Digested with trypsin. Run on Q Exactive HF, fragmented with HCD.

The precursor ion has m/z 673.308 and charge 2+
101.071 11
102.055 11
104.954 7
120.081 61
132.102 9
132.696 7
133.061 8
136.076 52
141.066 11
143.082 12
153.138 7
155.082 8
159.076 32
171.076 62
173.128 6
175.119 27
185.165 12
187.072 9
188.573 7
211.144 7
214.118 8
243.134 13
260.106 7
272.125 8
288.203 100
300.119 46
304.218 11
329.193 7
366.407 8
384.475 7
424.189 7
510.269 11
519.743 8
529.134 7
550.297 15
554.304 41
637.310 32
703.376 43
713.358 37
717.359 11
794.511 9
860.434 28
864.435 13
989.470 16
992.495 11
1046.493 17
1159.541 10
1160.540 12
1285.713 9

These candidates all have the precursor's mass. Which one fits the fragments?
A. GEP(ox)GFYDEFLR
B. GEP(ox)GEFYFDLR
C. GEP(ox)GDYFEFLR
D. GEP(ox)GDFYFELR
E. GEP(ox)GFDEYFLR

GEP(ox)GEFYFDLR, option B.

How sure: fairly high, 90%
Assignments:
* 175.12 = y1
* 288.20 = y2
* 550.30 = y4
* 713.36 = y5
* 860.43 = y6
* 989.47 = y7
* 1046.49 = y8
* 1159.54 = y9
* 187.07 = b2
* 300.12 = b3
* 159.08 = a2
* 272.13 = a3
* 143.08 = P(ox)G-CO internal
* 171.08 = P(ox)G internal
* 102.06 = E immonium
* 120.08 = F immonium
* 136.08 = Y immonium
* 1160.54 = y9 13C